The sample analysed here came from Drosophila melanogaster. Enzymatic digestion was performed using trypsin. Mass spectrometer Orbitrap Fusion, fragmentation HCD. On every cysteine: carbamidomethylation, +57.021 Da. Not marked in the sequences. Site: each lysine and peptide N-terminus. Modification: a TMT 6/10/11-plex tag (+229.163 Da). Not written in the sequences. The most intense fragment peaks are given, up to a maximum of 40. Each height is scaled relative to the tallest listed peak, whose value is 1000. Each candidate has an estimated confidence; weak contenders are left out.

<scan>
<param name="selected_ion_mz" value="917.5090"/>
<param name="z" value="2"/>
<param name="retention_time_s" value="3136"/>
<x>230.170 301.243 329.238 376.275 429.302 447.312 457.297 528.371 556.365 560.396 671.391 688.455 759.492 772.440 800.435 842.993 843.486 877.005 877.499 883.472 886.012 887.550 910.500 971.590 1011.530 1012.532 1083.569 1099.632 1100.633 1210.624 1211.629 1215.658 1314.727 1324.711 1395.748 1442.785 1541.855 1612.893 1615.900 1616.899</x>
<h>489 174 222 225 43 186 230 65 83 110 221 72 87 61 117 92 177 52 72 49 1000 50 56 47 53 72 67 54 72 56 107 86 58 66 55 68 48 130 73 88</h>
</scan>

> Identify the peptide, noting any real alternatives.
VQVDEM(ox)QAQLAK, probability 99%

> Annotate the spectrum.
376.275 is y1; 447.312 is y2; 560.396 is y3; 688.455 is y4; 759.492 is y5; 887.550 is y6; 329.238 is b1; 457.297 is b2; 556.365 is b3; 671.391 is b4; 800.435 is b5; 1099.632 is y8-CH4SO; 883.472 is b6-CH4SO; 1011.530 is b7-CH4SO; 1210.624 is b9-CH4SO; 301.243 is a1; 429.302 is a2; 528.371 is a3; 772.440 is a5; 230.170 is intact tag; 1100.633 is y8-CH4SO M+1

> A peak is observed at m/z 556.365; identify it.
The peak at m/z 556.365 comes from b3, that is, the first 3 residues (VQV), charge 1+.